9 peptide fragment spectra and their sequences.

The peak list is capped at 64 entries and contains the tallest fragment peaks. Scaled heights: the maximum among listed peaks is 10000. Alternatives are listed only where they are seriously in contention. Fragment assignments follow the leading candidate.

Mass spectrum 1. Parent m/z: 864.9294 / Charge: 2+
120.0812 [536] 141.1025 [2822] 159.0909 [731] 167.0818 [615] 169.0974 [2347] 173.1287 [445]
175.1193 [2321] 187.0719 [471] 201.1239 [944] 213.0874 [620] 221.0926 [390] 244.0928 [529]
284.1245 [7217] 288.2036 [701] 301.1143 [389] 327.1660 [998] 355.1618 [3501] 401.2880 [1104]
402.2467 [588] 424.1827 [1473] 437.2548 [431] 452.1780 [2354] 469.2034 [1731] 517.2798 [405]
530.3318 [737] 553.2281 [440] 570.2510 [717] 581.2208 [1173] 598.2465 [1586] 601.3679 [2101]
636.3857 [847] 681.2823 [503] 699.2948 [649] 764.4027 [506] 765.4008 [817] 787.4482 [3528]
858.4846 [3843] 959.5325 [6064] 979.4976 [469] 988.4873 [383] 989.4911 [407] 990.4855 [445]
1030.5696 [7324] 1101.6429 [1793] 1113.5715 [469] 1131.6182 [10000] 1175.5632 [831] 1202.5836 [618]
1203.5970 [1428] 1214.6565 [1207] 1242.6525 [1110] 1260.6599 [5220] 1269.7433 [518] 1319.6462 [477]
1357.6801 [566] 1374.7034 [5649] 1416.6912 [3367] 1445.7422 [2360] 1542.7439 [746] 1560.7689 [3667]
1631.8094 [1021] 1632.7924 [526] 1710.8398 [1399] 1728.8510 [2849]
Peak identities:
175.12,y1 +R
288.20,y2 +L
401.29,y3 +I
530.33,y4 +E
601.37,y5 +A
787.45,y6 +W
858.48,y7 +A
959.53,y8 +T
1030.57,y9 +A
1131.62,y10 +T
1260.66,y11 +E
1374.70,y12 +N
1445.74,y13 +A
1560.77,y14 +D
1631.81,y15 +A
169.10,b2 +PA
284.12,b3 +D
355.16,b4 +A
469.20,b5 +N
598.25,b6 +E
699.29,b7 +T
1242.65,y11-H2O
1357.68,y12-NH3
1542.74,y14-H2O
452.18,b5-NH3
581.22,b6-NH3
681.28,b7-H2O
141.10,a2
327.17,a4
570.25,a6
1728.85,parent
187.07,int. AD
244.09,int. NE
301.11,int. DAN
159.09,imm. W
Likeliest peptide: PADANETATAWAEILR, probability 99%
Molecular formula: C75H117N21O26 | Calculated monoisotopic mass: 1727.8479 Da | Precursor mass error: -2.1 ppm | Intensity explained: 79% | Protein: Transketolase (tkt, A0ABY3Z9W4)

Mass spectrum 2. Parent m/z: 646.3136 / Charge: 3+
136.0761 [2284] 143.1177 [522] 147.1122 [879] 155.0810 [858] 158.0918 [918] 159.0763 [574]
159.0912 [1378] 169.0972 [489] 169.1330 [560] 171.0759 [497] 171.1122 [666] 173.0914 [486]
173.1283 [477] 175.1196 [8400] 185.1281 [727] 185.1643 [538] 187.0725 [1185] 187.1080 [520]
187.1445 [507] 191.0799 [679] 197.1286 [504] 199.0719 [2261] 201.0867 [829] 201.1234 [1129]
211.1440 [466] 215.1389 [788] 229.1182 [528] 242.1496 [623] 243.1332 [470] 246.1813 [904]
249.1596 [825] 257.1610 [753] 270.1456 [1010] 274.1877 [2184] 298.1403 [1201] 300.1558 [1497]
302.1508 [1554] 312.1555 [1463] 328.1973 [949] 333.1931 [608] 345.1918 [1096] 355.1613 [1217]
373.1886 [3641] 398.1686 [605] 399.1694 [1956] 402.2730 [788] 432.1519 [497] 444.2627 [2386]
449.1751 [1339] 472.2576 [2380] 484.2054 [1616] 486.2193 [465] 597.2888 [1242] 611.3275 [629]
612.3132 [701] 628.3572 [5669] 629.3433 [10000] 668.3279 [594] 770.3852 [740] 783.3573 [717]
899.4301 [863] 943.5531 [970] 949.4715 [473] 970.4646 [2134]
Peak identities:
147.11,y1 +K
770.39,y7
899.43,y8 +E
970.46,y9 +A
199.07,b2 +[Delta:H(2)C(2)]-DG
298.14,b3 +V
355.16,b4 +G
484.21,b5 +E
597.29,b6 +L
668.33,b7 +A
783.36,b8 +D
201.12,y2-NH3
949.47,b10-H2O
171.08,a2
270.15,a3
Likeliest peptide: [Delta:H(2)C(2)]-DGVGELADAIAENFGSFAK, probability 90%
Calculated monoisotopic mass: 1935.9214 Da | Precursor mass error: -1.3 ppm | Intensity explained: 19% | Protein: Superoxide dismutase (sodF1, A0ABY3Z643)

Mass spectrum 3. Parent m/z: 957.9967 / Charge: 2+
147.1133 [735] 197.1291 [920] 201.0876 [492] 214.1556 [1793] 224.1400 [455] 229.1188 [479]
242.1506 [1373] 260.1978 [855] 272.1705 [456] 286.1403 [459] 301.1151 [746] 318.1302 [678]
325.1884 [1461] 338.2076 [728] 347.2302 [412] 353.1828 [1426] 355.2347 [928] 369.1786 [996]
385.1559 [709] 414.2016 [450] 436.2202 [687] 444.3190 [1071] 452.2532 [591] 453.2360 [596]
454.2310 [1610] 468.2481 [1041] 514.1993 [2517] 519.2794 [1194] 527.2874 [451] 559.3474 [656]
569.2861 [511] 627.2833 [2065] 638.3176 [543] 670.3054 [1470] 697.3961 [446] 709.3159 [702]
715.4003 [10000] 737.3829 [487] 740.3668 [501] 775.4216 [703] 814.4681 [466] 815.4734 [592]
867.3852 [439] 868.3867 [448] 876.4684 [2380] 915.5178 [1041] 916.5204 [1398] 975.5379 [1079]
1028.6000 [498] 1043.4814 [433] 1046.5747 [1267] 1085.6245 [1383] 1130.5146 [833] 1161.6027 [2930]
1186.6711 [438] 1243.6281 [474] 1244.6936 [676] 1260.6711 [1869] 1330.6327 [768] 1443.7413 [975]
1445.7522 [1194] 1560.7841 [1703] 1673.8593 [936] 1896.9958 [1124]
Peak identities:
147.11,y1 +K
260.20,y2 +L
444.32,y4 +AI
559.35,y5 +D
775.42,y7 +TD
876.47,y8 +T
975.54,y9 +V
1046.57,y10 +A
1161.60,y11 +D
1260.67,y12 +V
1445.75,y14 +GQ
1560.78,y15 +D
1673.86,y16 +L
242.15,b2 +QL
355.23,b3 +L
527.29,b5 +DG
224.14,b2-H2O
338.21,b3-NH3
452.25,b4-H2O
453.24,b4-NH3
638.32,b6-NH3
737.38,b7-NH3
214.16,a2
286.14,int. LDG
301.12,int. DGQ
318.13,int. TTD
414.20,int. LDGQ
Likeliest peptide: QLLDGQVDAVTTDDAILK, probability 90%
Molecular formula: C82H139N21O31 | Calculated monoisotopic mass: 1913.9946 Da | Precursor mass error: -8.2 ppm | Intensity explained: 40% | Protein: ABC transporter glutamine-binding protein GlnH (glnH3, A0ABY3Z228)

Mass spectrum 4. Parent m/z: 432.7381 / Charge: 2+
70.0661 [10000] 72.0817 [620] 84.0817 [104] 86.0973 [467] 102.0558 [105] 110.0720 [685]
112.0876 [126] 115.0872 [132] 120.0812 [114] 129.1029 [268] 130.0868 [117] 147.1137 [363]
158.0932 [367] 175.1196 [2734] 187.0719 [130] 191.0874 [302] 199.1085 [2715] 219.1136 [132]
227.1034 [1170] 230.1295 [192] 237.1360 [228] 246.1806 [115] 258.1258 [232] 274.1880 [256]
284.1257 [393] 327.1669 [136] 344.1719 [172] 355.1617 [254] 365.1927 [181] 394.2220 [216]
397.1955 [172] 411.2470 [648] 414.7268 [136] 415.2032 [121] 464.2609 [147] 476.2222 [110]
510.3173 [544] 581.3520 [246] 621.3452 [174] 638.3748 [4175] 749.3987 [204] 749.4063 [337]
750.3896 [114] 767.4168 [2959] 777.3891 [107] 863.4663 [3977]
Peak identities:
175.12,y1 +R
274.19,y2 +V
411.25,y3 +H
510.32,y4 +V
581.35,y5 +A
638.37,y6 +G
767.42,y7 +E
227.10,b2 +PE
284.13,b3 +G
355.16,b4 +A
158.09,y1-NH3
394.22,y3-NH3
621.35,y6-NH3
749.41,y7-H2O
750.39,y7-NH3
199.11,a2
327.17,a4
187.07,int. EG
237.14,int. VH
365.19,int. GAVH
70.07,imm. P
72.08,imm. V
102.06,imm. E
110.07,imm. H
112.09,imm. R-NH3
Likeliest peptide: PEGAVHVR, probability 99%
Molecular formula: C37H61N13O11 | Calculated monoisotopic mass: 863.4613 Da | Precursor mass error: +0.3 ppm | Intensity explained: 79% | Protein: Kinase inhibitor (SRIMR7_32150, A0ABY3ZAL4) | Cleavage: one end was not made by the enzyme

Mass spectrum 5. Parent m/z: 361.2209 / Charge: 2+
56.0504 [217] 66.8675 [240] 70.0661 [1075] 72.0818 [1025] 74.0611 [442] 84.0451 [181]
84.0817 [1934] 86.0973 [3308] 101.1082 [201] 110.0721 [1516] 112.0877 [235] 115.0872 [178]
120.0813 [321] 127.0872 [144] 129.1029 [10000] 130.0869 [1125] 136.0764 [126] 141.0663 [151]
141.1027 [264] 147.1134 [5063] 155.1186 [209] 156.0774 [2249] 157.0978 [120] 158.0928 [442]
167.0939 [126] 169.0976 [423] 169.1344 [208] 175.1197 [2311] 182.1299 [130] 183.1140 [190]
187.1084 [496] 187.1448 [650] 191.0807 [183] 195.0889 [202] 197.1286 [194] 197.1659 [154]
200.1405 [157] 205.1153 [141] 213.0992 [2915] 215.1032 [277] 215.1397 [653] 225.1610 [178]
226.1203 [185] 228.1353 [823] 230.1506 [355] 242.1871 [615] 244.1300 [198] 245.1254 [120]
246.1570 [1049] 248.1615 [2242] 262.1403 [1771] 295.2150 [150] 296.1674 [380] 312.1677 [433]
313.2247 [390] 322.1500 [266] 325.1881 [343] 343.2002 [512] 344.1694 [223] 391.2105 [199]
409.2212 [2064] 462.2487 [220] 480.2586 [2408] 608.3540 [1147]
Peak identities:
156.08,y1 +H
213.10,y2 +G
312.17,y3 +V
409.22,y4 +P
205.12,y4^2
480.26,y5 +A
608.35,y6 +K
242.19,b2 +LK
313.22,b3 +A
195.09,y2-H2O
391.21,y4-H2O
296.17,y6-NH3^2
225.16,b2-NH3
295.22,b3-H2O
197.13,b4-NH3^2
325.19,int. APVG
70.07,imm. P
72.08,imm. V
84.08,imm. K-NH3
86.10,imm. L/I
101.11,imm. K
110.07,imm. H
Likeliest peptide: LKAPVGH, probability 99%
Molecular formula: C33H56N10O8 | Calculated monoisotopic mass: 720.4283 Da | Precursor mass error: -1.4 ppm | Intensity explained: 41% | Protein: Pyruvate dehydrogenase (Ubiquinone) (poxB, A0ABY3YVT6) | Cleavage: one end was not made by the enzyme

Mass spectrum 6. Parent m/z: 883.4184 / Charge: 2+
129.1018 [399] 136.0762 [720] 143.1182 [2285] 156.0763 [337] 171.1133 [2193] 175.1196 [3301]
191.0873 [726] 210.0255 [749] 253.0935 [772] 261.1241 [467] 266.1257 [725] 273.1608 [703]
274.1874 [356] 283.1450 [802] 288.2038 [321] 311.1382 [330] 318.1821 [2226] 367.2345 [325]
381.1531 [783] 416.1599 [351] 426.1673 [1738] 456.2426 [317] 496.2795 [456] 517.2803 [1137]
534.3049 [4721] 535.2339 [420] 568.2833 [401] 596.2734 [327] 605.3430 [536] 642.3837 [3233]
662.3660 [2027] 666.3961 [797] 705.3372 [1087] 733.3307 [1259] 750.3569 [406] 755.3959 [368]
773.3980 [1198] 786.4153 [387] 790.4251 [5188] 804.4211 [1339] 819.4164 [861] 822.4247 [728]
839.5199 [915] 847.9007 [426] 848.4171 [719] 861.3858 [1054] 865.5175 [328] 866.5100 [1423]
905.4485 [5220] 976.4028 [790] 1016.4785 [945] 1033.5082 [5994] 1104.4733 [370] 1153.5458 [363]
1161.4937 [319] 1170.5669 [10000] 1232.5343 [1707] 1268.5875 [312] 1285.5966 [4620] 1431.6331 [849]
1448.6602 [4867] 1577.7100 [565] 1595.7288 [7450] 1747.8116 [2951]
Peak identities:
175.12,y1 +R
274.19,y2 +V
534.30,y4 +PY
605.34,y5 +A
662.37,y6 +G
790.43,y7 +Q
905.45,y8 +D
1033.51,y9 +Q
1170.57,y10 +H
1285.60,y11 +D
1448.66,y12 +Y
1595.73,y13 +F
847.90,y14^2 +V
171.11,b2 +AV
318.18,b3 +F
596.27,b5 +YD
733.33,b6 +H
861.39,b7 +Q
1104.47,b9 +DQ
1161.49,b10 +G
1232.53,b11 +A
517.28,y4-NH3
773.40,y7-NH3
1016.48,y9-NH3
1153.55,y10-NH3
1431.63,y12-NH3
1577.71,y13-H2O
143.12,a2
705.34,a6
253.09,int. DH
261.12,int. PY
266.13,int. HQ
283.15,int. FY-CO
311.14,int. FY
381.15,int. DHQ
416.16,int. YDH
426.17,int. FYD
136.08,imm. Y
Likeliest peptide: AVFYDHQDQGAPYVR, probability 99%
Molecular formula: C80H112N22O24 | Calculated monoisotopic mass: 1764.8220 Da | Precursor mass error: +0.1 ppm | Intensity explained: 79% | Protein: N-succinyldiaminopimelate aminotransferase DapC (dapC, A0ABY3Z2N7) | Cleavage: one end was not made by the enzyme

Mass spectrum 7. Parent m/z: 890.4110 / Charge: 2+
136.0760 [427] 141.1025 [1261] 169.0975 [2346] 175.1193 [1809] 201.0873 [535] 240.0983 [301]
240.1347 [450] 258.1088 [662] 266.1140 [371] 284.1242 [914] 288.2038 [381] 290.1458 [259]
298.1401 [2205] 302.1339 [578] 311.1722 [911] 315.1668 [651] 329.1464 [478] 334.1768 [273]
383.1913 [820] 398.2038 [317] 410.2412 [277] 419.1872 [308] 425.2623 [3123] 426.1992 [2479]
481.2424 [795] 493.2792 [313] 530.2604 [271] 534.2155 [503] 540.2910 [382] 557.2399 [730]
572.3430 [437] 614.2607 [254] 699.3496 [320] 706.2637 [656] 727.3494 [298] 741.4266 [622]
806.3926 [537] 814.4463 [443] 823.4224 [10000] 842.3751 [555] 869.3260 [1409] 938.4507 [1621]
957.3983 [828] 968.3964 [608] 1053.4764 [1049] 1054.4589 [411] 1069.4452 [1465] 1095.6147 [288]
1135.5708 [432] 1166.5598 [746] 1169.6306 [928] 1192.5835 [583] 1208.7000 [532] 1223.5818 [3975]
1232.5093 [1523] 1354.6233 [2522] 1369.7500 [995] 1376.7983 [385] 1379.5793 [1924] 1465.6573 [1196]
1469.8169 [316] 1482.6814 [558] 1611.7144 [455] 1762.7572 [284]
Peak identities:
175.12,y1 +R
288.20,y2 +L
425.26,y3 +H
540.29,y4 +D
823.42,y6 +PW
938.45,y7 +D
1053.48,y8 +D
1166.56,y9 +L
1223.58,y10 +G
1354.62,y11 +M
1482.68,y12 +Q
1611.71,y13 +E
169.10,b2 +PA
298.14,b3 +E
426.20,b4 +Q
557.24,b5 +M
614.26,b6 +G
727.35,b7 +L
842.38,b8 +D
957.40,b9 +D
1054.46,b10 +P
806.39,y6-NH3
1465.66,y12-NH3
141.10,a2
398.20,a4
699.35,a7
201.09,int. AE
240.10,int. EQ-H2O
258.11,int. EQ
329.15,int. AEQ
Likeliest peptide: PAEQMGLDDPWDHLR, probability 99%
Molecular formula: C77H114N22O25S | Calculated monoisotopic mass: 1778.8046 Da | Precursor mass error: +1.6 ppm | Intensity explained: 66% | Protein: Decarbamoylnovobiocin carbamoyltransferase (novN, A0ABY3YVV6)

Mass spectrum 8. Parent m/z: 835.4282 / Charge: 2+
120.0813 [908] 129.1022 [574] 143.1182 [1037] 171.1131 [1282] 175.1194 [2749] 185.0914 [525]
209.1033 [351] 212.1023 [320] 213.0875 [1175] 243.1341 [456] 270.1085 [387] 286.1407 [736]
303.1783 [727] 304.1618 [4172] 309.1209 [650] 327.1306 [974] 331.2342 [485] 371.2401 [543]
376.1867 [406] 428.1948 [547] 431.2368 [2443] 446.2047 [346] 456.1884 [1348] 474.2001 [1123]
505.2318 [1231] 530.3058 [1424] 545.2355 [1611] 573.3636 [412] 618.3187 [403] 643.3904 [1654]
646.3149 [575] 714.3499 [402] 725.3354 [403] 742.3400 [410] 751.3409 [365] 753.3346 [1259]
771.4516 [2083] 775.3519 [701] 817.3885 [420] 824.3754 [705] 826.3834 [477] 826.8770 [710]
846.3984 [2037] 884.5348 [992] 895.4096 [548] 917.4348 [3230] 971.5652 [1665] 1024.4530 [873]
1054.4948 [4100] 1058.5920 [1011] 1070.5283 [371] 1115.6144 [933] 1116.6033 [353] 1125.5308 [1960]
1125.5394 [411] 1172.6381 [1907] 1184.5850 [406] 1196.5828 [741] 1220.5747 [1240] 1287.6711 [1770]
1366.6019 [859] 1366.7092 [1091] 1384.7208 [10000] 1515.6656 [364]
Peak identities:
175.12,y1 +R
303.18,y2 +Q
431.24,y3 +Q
530.31,y4 +V
643.39,y5 +L
771.45,y6 +Q
884.53,y7 +L
971.57,y8 +S
1058.59,y9 +S
1115.61,y10 +G
1172.64,y11 +G
1287.67,y12 +N[Deamidated]
1384.72,y13 +P
171.11,b2 +GL
286.14,b3 +D
1366.71,y13-H2O
143.12,a2
185.09,int. DP-CO
213.09,int. DP
270.11,int. PN[Deamidated]G
327.13,int. PN[Deamidated]GG
Likeliest peptide: GLDPN[Deamidated]GGSSLQLVQQR, probability 99%
Molecular formula: C69H116N22O26 | Calculated monoisotopic mass: 1668.8431 Da | Precursor mass error: -0.8 ppm | Intensity explained: 48% | Protein: D-alanyl-D-alanine carboxypeptidase DacF (dacF, A0ABY3Z4N3)

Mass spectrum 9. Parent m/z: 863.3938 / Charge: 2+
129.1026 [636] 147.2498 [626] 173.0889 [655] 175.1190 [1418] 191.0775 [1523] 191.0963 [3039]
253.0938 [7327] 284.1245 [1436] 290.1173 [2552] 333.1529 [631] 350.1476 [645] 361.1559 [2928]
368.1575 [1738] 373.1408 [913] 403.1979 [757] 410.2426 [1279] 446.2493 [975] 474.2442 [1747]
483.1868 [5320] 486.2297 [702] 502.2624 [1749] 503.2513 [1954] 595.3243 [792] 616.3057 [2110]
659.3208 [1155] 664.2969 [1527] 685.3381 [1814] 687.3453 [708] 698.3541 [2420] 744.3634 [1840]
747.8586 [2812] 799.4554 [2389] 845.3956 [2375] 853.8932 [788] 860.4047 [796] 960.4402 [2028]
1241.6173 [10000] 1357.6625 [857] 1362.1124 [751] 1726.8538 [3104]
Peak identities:
502.26,y6
616.31,y8 +GG
687.35,y9 +A
744.36,y10 +G
960.44,y12 +TD
1241.62,y15 +PLA
368.16,b3 +TEH
483.19,b4 +D
129.10,y1-H2O
350.15,b3-H2O
853.89,parent-NH3^2
Likeliest peptide: TEHDPLATDGAGGPGGSGK as its M+2 isotope, probability 90%
Molecular formula: C70H110N22O29 | Calculated monoisotopic mass: 1722.7809 Da | Intensity explained: 35% | Protein: Rod shape-determining protein MreD (SRIMR7_27115, A0ABY3Z7U1)

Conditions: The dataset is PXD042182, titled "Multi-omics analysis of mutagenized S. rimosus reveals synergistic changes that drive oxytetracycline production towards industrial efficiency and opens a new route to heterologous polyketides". The sample was obtained from Streptomyces rimosus subsp. rimosus. Digestion enzyme: trypsin. Acquisition was done on Q Exactive HF. Processing: isotope clusters collapsed and converted to charge 1; other peaks left as measured.